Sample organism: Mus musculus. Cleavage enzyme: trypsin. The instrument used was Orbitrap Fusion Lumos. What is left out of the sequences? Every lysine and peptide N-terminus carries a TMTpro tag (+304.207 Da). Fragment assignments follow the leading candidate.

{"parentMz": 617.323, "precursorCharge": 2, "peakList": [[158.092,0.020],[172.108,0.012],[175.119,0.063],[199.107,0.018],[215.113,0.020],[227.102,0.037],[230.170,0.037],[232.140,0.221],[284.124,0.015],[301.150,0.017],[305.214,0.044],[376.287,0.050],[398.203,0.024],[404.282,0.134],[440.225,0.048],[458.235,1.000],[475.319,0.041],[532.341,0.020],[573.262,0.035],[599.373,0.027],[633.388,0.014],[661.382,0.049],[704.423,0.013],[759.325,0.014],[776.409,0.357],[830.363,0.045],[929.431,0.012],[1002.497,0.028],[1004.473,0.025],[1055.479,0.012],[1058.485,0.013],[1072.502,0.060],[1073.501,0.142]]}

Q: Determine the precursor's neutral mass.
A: In daltons, 1232.631, from (m/z − 1.00728) × 2.

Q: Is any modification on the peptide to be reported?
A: No modifications to list.

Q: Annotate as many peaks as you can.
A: y1 = 175.12; y2 = 232.14; y4 = 458.24; y5 = 573.26; y7 = 759.33; y8 = 830.36; b1 = 404.28; b2 = 475.32; b3 = 532.34; b4 = 661.38; b5 = 776.41; b7 = 1002.50; y1-NH3 = 158.09; y2-NH3 = 215.11; y4-H2O = 440.23; a1 = 376.29; a4 = 633.39; internal PE-CO = 199.11; internal PE = 227.10; internal PEG = 284.12; tag ion = 305.21

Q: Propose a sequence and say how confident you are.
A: VAGEDPEGR
Chance of being right: 0.99

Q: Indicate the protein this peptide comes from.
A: Neuroblastoma amplified sequence (Nbas, E9Q411), residues 1270 to 1278.